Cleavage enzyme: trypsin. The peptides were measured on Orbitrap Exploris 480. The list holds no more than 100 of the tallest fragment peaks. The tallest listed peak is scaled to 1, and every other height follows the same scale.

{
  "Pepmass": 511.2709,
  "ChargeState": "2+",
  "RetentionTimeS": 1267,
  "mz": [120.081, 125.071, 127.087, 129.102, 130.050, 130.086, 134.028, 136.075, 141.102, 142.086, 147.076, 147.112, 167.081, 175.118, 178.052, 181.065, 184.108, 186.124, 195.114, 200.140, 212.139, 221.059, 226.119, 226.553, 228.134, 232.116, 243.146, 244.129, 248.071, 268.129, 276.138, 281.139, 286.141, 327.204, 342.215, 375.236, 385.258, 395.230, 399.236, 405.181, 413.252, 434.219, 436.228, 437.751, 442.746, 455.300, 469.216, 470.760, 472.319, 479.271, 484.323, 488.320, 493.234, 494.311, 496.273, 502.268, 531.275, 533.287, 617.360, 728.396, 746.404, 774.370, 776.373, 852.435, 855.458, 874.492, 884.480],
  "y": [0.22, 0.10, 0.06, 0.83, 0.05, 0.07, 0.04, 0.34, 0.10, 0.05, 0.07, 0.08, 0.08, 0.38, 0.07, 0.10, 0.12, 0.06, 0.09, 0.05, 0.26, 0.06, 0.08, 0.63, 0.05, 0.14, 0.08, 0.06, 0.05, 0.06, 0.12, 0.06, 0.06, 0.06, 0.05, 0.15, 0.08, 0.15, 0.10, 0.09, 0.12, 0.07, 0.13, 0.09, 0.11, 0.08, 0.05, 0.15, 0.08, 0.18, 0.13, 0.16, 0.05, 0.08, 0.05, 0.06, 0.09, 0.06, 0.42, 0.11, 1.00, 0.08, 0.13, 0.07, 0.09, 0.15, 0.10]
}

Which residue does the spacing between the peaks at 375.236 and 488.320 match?
gap=113.084; residue=leucine or isoleucine (L/I); residue mass=113.084

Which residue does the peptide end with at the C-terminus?
Residue: arginine (R).

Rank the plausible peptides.
1. M[+15.9949]KEELSIR: confident

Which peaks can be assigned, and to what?
y6	746.404
y5	617.360
y1	175.118
b2-64	212.139
parent-64^2	479.271
y4	488.320
y3	375.236
y7	874.492
b2	276.138
y6-18	728.396
y7^2	437.751
b3	405.181
parent-18^2	502.268

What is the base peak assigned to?
The ion at m/z 746.404 is y6, corresponding to the last 6 residues (EELSIR), charge 1+.

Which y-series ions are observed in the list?
y1, y3, y4, y5, y6 and y7.